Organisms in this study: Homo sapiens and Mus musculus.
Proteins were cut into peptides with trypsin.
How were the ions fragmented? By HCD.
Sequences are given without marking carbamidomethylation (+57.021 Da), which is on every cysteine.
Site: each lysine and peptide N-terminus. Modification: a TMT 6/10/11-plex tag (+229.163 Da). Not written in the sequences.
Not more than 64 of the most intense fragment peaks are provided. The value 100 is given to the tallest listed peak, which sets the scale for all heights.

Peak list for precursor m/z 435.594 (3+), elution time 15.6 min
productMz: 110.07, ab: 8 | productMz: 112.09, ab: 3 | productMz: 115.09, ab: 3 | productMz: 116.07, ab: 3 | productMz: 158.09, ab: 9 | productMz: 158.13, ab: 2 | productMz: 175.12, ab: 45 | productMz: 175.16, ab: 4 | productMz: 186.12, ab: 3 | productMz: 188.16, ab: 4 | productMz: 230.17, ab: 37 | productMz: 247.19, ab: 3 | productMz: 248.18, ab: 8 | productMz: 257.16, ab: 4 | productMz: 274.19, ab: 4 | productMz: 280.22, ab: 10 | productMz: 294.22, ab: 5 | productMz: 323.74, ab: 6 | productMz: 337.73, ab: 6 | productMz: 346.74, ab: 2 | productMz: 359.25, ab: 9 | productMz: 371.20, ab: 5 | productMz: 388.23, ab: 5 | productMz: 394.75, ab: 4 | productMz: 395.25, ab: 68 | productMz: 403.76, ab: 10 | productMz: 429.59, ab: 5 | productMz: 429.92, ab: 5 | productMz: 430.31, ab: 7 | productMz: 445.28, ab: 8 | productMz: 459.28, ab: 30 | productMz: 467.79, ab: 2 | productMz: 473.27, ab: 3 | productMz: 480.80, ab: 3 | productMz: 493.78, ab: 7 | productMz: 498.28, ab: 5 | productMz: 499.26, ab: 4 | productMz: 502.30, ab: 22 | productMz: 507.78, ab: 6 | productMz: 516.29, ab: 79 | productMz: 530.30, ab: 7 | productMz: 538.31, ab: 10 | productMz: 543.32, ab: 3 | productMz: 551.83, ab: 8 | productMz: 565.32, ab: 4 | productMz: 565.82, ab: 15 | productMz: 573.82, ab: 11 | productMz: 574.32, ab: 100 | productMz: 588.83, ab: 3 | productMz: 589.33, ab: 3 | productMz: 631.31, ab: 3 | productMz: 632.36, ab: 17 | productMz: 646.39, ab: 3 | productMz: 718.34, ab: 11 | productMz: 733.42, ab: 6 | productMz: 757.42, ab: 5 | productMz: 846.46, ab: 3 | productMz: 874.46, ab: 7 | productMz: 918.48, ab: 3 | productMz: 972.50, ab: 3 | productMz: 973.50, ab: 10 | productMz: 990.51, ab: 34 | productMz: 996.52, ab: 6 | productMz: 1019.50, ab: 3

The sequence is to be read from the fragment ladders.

Neutral precursor mass: 1303.760 Da, from m/z 435.594 at charge 3+.

With water plus a proton (19.018) as the starting point, the y ladder from the C-terminus reads:
y1 175.12: +156.10 = R
y? 388.23: +213.11 = maybe G + R, or N + V; order not shown
y? 516.29: +128.06 = Q
y? 718.34: +202.05 = maybe D + S; order not shown
From the end of the y ladder to the whole peptide (MH+): 586.43 = K(+229.16) with the terminal +229.16

The steps fix K<gap 202.05>Q<gap 213.11>R, where a mass stands for residues that they leave open.

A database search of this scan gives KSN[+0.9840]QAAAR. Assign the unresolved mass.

SN[+0.9840] accounts for the 202.05 gap (calc. 202.059).
AAA accounts for the 213.11 gap (calc. 213.111).
Total: 1303.761 Da calculated, 1303.760 Da from the precursor.

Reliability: 0.99
Fragment annotation:
- Imm-R-NH3, 112.09
- y1-NH3, 158.09
- y1, 175.12
- intact tag, 230.17
- b1^2, 294.22
- b2^2, 337.73
- y4-NH3, 371.20
- y4, 388.23
- b3^2, 395.25
- parent-H2O^3, 429.59
- parent-NH3^3, 429.92
- b4^2, 459.28
- y5-NH3, 499.26
- y5, 516.29
- y7, 718.34